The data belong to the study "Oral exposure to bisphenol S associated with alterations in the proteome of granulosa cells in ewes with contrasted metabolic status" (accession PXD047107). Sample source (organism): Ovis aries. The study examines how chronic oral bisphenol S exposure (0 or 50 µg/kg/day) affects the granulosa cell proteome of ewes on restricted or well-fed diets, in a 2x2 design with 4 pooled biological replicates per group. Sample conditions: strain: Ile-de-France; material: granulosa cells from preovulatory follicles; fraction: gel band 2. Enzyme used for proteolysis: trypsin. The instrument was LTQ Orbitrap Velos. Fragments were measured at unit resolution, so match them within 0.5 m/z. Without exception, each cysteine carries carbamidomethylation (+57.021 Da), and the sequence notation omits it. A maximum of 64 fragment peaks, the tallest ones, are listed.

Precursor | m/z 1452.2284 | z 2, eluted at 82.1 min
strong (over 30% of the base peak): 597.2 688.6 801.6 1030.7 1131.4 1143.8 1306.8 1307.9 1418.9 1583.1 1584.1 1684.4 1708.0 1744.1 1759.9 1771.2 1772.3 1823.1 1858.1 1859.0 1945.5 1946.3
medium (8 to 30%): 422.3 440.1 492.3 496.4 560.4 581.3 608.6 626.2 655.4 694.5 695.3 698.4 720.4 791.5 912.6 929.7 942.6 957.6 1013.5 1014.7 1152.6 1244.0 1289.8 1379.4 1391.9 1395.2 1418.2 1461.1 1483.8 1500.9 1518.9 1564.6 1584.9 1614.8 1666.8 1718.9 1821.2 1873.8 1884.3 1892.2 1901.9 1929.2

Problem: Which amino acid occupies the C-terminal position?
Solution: Lysine, symbol K.

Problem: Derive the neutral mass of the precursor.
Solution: With 1.00728 as the proton mass, (m/z − 1.00728) × 2 = 2902.442 Da.

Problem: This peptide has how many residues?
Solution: 25 residues in total.

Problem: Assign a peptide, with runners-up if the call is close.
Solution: NNVESVSQTSSSTFEYITQLKNIWK (prob. 0.99)

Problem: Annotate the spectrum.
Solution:
560.4	y4
688.6	y5
801.6	y6
929.7	y7
1030.7	y8
1143.8	y9
1306.8	y10
1583.1	y12
1684.4	y13
1771.2	y14
1858.1	y15
1945.5	y16
1131.4	y19(2+)
1873.8	b17
1379.4	b24(2+)
912.6	y7-NH3
1289.8	y10-NH3
1014.7	y17-H2O(2+)
440.1	b4-NH3
626.2	b6-NH3
942.6	b9-NH3
1307.9	y10 iso1
1584.1	y12 iso1
1772.3	y14 iso1
1859.0	y15 iso1

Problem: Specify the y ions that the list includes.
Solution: y4, y5, y6, y7, y8, y9, y10, y12, y13, y14, y15, y16 and y19.